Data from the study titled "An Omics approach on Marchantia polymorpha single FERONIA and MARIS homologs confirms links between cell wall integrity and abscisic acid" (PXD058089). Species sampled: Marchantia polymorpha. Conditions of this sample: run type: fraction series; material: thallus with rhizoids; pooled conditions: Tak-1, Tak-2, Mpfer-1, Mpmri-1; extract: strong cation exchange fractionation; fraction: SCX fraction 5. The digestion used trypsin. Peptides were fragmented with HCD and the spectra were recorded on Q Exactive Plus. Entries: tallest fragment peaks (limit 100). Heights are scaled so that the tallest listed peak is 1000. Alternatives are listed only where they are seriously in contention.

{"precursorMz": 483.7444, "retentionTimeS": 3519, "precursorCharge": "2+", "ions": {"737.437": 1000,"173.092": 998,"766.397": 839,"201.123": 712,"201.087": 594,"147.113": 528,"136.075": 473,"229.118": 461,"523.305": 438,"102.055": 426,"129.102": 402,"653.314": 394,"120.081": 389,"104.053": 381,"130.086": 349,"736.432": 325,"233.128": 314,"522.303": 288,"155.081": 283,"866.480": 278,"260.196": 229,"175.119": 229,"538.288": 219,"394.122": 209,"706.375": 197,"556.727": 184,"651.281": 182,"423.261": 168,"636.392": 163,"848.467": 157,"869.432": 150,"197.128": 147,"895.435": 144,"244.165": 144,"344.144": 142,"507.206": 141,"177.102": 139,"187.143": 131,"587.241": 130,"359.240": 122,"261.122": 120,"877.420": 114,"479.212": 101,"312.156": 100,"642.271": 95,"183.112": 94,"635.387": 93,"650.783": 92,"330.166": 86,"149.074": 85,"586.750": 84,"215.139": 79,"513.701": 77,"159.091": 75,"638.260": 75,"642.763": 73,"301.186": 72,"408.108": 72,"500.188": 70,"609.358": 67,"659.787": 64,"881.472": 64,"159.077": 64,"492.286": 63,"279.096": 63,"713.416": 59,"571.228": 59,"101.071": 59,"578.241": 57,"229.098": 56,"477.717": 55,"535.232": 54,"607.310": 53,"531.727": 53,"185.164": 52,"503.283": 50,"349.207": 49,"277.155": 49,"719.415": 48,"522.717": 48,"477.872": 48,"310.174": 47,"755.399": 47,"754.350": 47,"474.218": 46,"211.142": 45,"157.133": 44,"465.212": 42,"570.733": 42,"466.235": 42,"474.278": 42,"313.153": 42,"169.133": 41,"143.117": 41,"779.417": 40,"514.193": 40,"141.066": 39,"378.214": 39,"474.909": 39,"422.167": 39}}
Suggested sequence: AEIDDYLK (0.99)
PTMs: none
Chemical formula: C43H67N9O16
Monoisotopic mass: 965.4706 Da
Precursor mass error: +3.8 ppm
Share of listed intensity explained: 37%
Bond coverage: 7 of 7
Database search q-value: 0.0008
From protein: CCR4-NOT transcription complex subunit 1-like (AXG93_4421s1330, A0A176WFJ4)
Residues: 2283-2290
Organism: Marchantia polymorpha
Precursor neutral mass: 965.474 Da
Annotation: 102.055 Imm-E, 129.102 y1-H2O, 130.086 y1-NH3, 136.075 Imm-Y, 147.113 y1, 173.092 a2, 201.087 b2, 260.196 y2, 344.144 internal IDD, 394.122 internal DDY, 423.261 y3, 507.206 internal IDDY, 538.288 y4, 653.314 y5, 766.397 y6, 895.435 y7